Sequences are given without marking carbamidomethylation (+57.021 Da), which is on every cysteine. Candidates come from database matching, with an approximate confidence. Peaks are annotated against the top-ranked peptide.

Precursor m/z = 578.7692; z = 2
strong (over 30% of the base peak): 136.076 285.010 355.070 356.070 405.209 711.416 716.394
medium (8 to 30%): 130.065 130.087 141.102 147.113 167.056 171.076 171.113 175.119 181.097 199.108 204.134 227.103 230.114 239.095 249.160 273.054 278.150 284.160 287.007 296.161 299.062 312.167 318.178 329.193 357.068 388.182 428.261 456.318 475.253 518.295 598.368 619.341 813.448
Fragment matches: none made
Sequences that fit: no confident match
Precursor neutral mass: 1155.524 Da

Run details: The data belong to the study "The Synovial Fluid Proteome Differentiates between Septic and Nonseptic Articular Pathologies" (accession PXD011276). The sample was prepared from Equus caballus. Enzyme used for proteolysis: trypsin. The experiment used Q Exactive as its mass spectrometer.